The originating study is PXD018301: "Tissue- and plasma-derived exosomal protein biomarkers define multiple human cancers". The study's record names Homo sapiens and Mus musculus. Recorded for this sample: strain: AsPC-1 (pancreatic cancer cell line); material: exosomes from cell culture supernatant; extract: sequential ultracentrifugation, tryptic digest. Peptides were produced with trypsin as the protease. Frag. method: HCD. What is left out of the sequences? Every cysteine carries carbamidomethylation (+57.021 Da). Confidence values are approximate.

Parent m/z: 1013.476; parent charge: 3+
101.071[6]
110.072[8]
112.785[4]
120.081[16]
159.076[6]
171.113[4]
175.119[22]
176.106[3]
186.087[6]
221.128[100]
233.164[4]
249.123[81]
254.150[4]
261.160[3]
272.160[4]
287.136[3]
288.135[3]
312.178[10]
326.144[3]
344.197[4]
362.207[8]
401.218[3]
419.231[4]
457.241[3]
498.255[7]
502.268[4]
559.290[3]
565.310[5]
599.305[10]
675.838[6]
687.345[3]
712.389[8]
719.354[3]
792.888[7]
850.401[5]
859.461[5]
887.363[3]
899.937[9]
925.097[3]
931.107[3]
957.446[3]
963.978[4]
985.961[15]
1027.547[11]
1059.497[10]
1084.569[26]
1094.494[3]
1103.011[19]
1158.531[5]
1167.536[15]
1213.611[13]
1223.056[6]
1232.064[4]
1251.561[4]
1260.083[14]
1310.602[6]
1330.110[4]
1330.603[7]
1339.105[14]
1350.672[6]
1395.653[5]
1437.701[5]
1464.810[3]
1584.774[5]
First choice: TFLGTGQESFGDVDFSHEGPAFLTWHR, 99%
Modifications: none
Calculated monoisotopic mass: 3037.3995 Da
Matched intensity: 94%
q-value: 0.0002
Protein match: 5,6-dihydroxyindole-2-carboxylic acid oxidase (Tyrp1, P07147)
Location: 199-225
Organism: Mus musculus
Stretches of unproven order: T1-F2, G6-Q7, P20-A21
Fragment matches:
a2: 221.128
b2: 249.123
y9: 1084.569
y1: 175.119
y19^2: 1103.011
F immonium: 120.081
y17^2: 985.961
y20^2: 1167.536
y24^2: 1339.105
y22^2: 1260.083
y10: 1213.611
y8: 1027.547
y4: 599.305
y18^2: 1059.497
y2: 312.178
y15^2: 899.937
b3: 362.207
y5: 712.389
H immonium: 110.072
y13^2: 792.888
y3: 498.255
y24-17^2: 1330.603
y21-17^2: 1223.056
y11: 1350.672
y23^2: 1310.602
int(GT): 159.076
Q immonium: 101.071
int(GQ): 186.087
y11^2: 675.838
y6: 859.461
y12: 1437.701
y25^2: 1395.653
y20-18^2: 1158.531
y14^2: 850.401
y13: 1584.774
int(LGT): 272.160
b3-18: 344.197
int(FL-28): 233.164
int(LG): 171.113
int(LGT-18): 254.150
b4: 419.231
b5-18: 502.268
y22-17^2: 1251.561
y24-18^2: 1330.110
b6-18: 559.290
y12^2: 719.354
y7-17^2: 457.241
int(TGQ): 287.136
y19-17^2: 1094.494
int(FL): 261.160
y16^2: 957.446
int(TW): 288.135
b7-18: 687.345
b4-18: 401.218